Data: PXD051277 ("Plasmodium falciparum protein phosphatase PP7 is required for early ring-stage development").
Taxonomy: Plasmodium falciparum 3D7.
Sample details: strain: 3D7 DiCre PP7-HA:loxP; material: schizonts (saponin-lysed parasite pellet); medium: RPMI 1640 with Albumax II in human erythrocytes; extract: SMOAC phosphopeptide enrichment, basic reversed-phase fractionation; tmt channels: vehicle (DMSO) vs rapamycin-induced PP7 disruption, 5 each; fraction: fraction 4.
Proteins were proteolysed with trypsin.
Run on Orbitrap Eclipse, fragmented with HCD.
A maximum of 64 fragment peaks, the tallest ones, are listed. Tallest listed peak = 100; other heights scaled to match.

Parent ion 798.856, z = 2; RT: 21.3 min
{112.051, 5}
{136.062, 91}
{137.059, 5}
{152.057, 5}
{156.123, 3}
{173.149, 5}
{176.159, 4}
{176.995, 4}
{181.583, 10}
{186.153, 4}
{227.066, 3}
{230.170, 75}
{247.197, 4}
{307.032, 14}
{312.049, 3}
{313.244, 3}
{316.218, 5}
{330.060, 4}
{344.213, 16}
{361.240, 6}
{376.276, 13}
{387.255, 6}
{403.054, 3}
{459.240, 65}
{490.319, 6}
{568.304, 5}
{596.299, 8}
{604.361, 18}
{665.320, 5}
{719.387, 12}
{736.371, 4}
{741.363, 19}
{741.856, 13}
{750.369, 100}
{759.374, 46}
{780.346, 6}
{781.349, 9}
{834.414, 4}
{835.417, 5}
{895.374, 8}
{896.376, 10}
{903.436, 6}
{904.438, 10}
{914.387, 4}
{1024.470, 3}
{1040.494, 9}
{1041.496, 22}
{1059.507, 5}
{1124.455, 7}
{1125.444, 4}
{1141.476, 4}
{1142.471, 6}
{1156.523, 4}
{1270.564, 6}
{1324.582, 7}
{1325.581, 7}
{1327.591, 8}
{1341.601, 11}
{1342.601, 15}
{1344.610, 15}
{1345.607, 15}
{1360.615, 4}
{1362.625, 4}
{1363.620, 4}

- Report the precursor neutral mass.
  1595.697 Da = 2 × (m/z − 1.00728).

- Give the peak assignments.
  m/z 376.276: y1
m/z 490.319: y2
m/z 604.361: y3
m/z 719.387: y4
m/z 834.414: y5
m/z 344.213: b1
m/z 459.240: b2
m/z 596.299: b3
m/z 903.436: y6-H3PO4
m/z 1040.494: y7-H3PO4
m/z 665.320: b4-H3PO4
m/z 780.346: b5-H3PO4
m/z 895.374: b6-H3PO4
m/z 316.218: a1
m/z 568.304: a3
m/z 230.170: cleaved tag

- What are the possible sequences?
  [+229.1629]-NDHS[+79.9663]DDNNK[+229.1629]
Assignment confidence: secure